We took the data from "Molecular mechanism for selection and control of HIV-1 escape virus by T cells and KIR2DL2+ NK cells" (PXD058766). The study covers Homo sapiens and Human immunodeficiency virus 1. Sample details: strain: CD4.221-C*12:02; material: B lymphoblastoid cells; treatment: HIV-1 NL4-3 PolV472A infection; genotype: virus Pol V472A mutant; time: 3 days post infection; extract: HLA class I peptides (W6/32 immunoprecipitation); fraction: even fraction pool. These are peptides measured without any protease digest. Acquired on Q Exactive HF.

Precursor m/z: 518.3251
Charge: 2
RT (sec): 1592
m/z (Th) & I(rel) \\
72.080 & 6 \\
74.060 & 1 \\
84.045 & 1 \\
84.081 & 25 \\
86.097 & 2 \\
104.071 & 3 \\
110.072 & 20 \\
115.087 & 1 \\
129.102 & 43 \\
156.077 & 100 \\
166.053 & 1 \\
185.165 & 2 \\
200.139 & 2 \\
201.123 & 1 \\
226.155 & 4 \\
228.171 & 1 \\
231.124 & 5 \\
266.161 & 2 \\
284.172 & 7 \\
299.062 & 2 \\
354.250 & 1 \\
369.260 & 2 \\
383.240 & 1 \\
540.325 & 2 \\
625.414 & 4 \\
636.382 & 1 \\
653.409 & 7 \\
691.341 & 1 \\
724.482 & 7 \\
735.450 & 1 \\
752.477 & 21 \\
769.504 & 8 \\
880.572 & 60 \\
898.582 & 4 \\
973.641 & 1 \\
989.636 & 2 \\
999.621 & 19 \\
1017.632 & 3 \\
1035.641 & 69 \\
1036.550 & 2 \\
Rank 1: VIRGNIVKH (confident)
Modifications: none
Formula: C46H82N16O11
Calculated mass: 1034.6349 Da
Mass error: +0.7 ppm
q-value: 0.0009
Protein match: Small ribosomal subunit protein bS6m (MRPS6, P82932)
Position in protein: 88-96
Fragment assignments: {"y1": 156.077, "y2": 284.172, "y3": 383.240, "b3": 369.260, "b5": 540.325, "b6": 653.409, "b7": 752.477, "b8": 880.572, "y2-H2O": 266.161, "b6-NH3": 636.382, "b7-NH3": 735.450, "a2": 185.165, "a6": 625.414, "a7": 724.482, "precursor": 1035.641, "int(VK)": 228.171, "immonium V": 72.080, "immonium K-NH3": 84.081, "immonium L/I": 86.097, "immonium H": 110.072}